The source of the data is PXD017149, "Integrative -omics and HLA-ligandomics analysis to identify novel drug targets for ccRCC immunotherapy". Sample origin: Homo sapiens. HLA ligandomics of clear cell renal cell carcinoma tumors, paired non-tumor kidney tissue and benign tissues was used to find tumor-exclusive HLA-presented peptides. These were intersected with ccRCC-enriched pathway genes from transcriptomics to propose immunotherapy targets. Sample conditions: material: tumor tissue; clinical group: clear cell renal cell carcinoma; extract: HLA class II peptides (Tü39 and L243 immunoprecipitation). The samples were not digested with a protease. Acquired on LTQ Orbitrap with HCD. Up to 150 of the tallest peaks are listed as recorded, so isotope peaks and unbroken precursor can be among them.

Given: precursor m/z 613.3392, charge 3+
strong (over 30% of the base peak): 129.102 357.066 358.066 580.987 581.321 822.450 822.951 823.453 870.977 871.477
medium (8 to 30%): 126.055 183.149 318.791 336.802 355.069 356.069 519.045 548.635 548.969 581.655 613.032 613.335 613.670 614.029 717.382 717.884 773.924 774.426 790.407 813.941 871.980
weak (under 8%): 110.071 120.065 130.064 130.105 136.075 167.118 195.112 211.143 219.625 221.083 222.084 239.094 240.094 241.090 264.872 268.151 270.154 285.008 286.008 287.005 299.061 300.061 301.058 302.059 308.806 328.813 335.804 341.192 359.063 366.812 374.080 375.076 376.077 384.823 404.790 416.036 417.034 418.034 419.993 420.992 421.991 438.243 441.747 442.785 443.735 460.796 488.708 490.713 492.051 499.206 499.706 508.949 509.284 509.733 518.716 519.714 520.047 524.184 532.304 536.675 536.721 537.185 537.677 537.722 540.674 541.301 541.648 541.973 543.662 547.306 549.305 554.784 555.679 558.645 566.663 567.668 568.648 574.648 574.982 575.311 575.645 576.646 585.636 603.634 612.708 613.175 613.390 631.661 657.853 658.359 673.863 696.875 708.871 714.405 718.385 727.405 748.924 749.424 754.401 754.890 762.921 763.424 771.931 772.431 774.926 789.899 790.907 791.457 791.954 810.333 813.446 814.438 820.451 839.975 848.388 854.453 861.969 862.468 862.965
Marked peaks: y1 +T 120.07, y6 532.30, y14^2 673.86, y15^2 +S 717.38, y16^2 +I 773.92, y17^2 +P 822.45, y17^3 548.64, y18^2 +P 870.98, y18^3 580.99, b2 +PP 195.11, y15-17^2 708.87, y17-18^2 813.45, y17-17^2 813.94, y18-18^2 861.97, y18-17^2 862.47, a2 167.12, p^3 613.34, int YRAR 547.31, imm(Y) 136.08, y17^3 M+1 548.97, y17^3 M+2 549.31, y18^3 M+1 581.32, y18^3 M+2 581.66, p^3 M+1 613.67, y15^2 M+1 717.88, y15^2 M+2 718.39, y16^2 M+1 774.43, y16^2 M+2 774.93, y17-17^2 M+1 814.44, y17^2 M+1 822.95, y17^2 M+2 823.45, y18-17^2 M+1 862.97, y18^2 M+1 871.48, y18^2 M+2 871.98
Proposed sequence: PPPISGGGYRARPAKAAAT, fairly high
Mods: none | Molecular formula: C81H132N26O23 | Calculated mass: 1836.9959 Da | Precursor mass error: -0.1 ppm | Share of listed intensity explained: 53% | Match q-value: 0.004 | Protein match: Fibrinogen beta chain (FGB, P02675) | Location: 63-81